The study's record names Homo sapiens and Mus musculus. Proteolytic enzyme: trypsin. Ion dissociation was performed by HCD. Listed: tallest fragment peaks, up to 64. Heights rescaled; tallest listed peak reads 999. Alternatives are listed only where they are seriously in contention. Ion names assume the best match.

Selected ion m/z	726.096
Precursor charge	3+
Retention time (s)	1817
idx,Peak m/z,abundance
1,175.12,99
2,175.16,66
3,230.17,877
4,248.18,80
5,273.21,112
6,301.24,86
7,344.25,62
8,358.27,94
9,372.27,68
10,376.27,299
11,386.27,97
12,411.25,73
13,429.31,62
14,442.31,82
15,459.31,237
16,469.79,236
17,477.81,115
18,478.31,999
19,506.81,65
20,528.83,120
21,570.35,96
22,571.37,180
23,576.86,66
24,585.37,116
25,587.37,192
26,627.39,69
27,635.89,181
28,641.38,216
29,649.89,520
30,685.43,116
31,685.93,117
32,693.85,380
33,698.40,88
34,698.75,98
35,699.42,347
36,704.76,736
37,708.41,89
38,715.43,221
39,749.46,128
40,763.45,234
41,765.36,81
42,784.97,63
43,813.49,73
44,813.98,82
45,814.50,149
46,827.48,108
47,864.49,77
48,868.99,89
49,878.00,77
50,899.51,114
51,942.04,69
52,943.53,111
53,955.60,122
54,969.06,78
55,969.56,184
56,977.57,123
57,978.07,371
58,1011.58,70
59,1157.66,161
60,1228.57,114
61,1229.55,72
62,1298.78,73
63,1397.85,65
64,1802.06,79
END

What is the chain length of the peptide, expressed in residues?
It contains 12 residues.

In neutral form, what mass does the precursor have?
Neutral mass = 3 × (m/z − 1.00728) = 2175.266 Da.

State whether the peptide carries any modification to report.
Yes, the peptide carries a TMT 6/10/11-plex tag on the N-terminus, a TMT 6/10/11-plex tag on K2, oxidation on M11 and a TMT 6/10/11-plex tag on K12.

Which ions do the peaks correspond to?
y1 +K[TMT6plex]	376.27
b1 +[TMT6plex]-R	386.27
b2++ +K[TMT6plex]	372.27
b4 +PD	955.60
b4++	478.31
b5++ +T	528.83
b6++ +I	585.37
b7 +E	1298.78
b7++	649.89
b8 +V	1397.85
b8++	699.42
b9++ +Q	763.45
b10++ +Q	827.48
y2-CH4SO	459.31
y3-CH4SO	587.37
y4-CH4SO	715.43
y5-CH4SO	814.50
y6-CH4SO	943.53
y8-CH4SO	1157.66
b4-NH3++	469.79
b6-NH3++	576.86
b7-NH3++	641.38
prec-CH4SO+++	704.76
int(K[TMT6plex]PD)	570.35
tag ion	230.17

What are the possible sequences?
[TMT6plex]-RK[TMT6plex]PDTIEVQQM[Oxidation]K[TMT6plex]
Confidence in the match: 99%
Alternative assignments: none close

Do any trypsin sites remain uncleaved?
Missed sites: 1, after R1.

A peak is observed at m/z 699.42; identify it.
The ion b8++ gives the peak at m/z 699.42; it corresponds to the first 8 residues (RKPDTIEV), charge 2+.